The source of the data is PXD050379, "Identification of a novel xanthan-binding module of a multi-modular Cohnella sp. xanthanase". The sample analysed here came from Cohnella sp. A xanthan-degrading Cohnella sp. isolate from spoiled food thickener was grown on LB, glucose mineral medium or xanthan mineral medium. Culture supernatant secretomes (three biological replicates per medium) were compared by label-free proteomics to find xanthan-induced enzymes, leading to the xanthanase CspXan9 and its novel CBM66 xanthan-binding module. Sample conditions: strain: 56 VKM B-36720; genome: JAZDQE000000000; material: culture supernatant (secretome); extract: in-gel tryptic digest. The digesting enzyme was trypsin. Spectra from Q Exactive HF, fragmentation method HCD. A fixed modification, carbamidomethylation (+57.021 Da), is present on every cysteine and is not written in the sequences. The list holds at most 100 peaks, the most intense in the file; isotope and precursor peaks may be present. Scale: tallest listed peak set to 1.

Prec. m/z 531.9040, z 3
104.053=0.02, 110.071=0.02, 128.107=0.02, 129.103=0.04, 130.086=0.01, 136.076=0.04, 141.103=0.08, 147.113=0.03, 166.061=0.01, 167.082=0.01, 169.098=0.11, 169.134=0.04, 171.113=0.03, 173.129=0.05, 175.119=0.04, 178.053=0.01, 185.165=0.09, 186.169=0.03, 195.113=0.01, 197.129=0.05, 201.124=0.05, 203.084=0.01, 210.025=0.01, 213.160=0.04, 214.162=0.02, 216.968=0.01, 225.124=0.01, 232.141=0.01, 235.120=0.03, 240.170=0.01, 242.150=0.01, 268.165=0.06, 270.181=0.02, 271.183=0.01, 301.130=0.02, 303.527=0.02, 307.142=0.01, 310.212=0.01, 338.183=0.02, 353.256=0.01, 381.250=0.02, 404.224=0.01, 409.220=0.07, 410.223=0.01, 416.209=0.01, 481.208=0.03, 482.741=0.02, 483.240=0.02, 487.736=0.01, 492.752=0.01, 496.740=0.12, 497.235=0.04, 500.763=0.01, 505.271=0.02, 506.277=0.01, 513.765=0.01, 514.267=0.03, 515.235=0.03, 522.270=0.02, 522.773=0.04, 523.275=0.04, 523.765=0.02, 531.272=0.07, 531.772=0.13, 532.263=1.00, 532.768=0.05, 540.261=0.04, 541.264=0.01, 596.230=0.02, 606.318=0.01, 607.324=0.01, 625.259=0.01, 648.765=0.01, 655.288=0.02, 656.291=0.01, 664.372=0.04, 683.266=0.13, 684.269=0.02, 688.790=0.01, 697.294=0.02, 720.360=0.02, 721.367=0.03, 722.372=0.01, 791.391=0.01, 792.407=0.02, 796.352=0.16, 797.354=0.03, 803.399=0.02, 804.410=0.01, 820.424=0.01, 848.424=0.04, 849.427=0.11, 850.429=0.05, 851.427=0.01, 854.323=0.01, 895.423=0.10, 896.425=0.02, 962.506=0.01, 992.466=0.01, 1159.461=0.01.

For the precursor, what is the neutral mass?
Result 1592.690 Da; calc: (m/z − 1.00728) × 3.

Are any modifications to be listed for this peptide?
The answer is no.

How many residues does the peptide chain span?
14 residues.

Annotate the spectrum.
ion	m/z
y1+ +R	175.119
y2+ +Y	338.183
y3+ +A	409.220
y4+ +M	540.261
y5+ +D	655.288
y10+	1159.461
y11++ +H	648.765
y12++ +P	697.294
b2+ +VT	201.124
b5+ +PHS	522.270
a2+	173.129
a3+	270.181
precursor++	797.354
immonium M	104.053
immonium H	110.071
immonium Y	136.076
y3+ 13C	410.223
y4+ 13C	541.264
y5+ 13C	656.291

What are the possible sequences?
#1 VTPHSTSDNDMAYR, probability 99%

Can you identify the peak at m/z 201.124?
The peak at m/z 201.124 is the ion b2+, which here means the first 2 residues (VT), charge 1+.